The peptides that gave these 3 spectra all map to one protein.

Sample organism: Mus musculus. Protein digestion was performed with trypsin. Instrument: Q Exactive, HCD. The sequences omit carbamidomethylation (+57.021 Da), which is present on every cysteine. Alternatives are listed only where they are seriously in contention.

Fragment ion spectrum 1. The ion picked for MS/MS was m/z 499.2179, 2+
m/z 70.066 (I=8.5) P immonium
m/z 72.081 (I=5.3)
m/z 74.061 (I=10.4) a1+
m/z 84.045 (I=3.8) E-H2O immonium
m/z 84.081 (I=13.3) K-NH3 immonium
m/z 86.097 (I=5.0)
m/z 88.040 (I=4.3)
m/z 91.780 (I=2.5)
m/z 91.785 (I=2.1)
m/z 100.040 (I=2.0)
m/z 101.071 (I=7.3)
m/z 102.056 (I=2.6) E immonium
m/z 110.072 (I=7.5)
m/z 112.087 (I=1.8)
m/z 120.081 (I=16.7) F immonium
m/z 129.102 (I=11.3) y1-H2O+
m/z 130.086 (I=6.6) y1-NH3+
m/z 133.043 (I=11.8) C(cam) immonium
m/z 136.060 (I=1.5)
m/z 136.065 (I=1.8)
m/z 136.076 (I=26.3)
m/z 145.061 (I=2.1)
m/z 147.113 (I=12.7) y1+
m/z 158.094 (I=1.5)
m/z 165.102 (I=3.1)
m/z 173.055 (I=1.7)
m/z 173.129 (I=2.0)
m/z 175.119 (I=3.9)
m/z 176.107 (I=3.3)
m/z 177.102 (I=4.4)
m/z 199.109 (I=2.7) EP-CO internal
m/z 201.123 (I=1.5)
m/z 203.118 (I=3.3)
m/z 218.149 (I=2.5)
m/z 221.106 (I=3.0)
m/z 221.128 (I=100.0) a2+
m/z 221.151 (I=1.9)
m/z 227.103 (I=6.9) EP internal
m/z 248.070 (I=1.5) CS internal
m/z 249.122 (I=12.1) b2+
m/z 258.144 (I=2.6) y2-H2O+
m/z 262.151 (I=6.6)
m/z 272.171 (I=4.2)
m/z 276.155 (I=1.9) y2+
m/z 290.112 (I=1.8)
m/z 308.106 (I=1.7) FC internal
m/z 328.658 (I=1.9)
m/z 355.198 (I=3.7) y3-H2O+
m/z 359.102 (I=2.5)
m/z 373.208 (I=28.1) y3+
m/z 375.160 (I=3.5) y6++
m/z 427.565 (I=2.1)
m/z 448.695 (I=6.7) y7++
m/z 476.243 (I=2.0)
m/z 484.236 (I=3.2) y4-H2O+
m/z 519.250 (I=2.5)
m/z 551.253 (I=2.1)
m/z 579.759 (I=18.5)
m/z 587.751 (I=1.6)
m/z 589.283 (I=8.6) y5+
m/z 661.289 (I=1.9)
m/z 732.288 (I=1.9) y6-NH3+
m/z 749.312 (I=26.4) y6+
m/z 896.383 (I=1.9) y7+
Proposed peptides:
1) TFCSEPEK (0.99)

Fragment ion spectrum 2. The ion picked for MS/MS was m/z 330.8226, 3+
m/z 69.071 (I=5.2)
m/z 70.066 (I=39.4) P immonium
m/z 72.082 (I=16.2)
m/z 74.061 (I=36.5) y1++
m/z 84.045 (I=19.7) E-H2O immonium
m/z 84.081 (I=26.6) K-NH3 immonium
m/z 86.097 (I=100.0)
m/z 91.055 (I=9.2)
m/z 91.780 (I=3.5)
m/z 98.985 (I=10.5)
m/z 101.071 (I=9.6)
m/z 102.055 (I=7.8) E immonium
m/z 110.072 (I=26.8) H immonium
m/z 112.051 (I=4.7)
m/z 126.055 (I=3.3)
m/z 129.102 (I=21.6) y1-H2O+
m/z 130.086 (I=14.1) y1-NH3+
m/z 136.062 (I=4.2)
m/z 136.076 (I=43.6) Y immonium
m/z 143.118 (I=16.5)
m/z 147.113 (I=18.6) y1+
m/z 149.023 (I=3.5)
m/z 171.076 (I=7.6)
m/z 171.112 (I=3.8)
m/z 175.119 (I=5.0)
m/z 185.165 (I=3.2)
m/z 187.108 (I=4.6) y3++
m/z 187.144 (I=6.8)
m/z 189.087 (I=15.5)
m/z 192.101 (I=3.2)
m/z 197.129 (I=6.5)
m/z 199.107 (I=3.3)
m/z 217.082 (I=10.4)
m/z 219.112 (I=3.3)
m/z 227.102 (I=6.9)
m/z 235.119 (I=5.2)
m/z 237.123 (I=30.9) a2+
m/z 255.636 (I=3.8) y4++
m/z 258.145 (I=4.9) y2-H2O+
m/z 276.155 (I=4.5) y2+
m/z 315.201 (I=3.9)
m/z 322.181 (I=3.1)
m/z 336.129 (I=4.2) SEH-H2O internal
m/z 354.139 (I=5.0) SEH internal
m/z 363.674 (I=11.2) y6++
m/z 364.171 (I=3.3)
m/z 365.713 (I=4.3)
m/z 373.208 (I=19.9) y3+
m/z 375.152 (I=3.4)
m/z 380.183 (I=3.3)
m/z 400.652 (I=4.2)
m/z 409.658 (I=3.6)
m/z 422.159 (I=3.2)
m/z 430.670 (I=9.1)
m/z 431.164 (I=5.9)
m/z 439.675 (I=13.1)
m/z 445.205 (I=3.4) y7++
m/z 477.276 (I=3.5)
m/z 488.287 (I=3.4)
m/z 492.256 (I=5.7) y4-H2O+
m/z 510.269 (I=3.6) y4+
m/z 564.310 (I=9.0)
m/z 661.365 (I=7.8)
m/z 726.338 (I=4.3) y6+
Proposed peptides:
1) TYSEHPEK (0.99)

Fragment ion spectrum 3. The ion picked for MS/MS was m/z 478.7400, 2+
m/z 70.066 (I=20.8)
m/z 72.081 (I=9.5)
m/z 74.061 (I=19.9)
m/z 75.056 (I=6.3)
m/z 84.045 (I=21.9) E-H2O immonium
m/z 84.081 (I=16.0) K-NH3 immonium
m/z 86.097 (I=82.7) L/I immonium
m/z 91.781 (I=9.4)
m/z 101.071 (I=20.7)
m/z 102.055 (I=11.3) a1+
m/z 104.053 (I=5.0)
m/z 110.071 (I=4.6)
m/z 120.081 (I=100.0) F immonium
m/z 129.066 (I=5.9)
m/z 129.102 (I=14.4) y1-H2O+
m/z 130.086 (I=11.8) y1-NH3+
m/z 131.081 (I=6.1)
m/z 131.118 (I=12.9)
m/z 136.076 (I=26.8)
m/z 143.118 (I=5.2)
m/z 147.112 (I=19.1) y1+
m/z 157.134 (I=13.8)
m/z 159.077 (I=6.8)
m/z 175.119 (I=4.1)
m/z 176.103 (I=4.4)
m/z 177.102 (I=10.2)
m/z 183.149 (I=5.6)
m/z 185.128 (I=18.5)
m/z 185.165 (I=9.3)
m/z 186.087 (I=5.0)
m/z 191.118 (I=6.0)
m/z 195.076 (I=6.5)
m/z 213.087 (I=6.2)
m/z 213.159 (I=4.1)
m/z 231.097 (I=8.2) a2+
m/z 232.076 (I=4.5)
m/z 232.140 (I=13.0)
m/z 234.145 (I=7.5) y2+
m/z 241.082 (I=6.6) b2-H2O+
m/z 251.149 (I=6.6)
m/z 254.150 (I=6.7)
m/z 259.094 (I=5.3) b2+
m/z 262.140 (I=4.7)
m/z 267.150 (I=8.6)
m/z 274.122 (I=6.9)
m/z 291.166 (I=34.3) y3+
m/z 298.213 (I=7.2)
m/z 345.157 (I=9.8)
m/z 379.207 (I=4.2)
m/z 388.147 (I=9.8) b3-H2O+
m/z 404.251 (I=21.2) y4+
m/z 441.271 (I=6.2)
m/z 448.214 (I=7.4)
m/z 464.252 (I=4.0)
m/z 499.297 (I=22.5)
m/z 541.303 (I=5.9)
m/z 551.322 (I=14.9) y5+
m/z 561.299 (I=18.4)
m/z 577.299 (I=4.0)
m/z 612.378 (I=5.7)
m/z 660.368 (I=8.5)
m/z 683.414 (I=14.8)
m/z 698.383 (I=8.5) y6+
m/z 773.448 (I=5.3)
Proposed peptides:
1) EEFFIGSK (0.99)
Another precursor seems to contribute: LCAIPNLR/2 at m/z 478.77, with y1+ 175.119, b2+ 274.122, b3+ 345.157, y4+ 499.297, y5+ 612.378, y6+ 683.414

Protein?
Ceruloplasmin (Cp, Q61147).

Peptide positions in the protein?
TFCSEPEK (237-244), EEFFIGSK (766-773), TYSEHPEK (932-939).

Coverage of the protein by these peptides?
Sequence coverage: 24/1061 residues, 2%.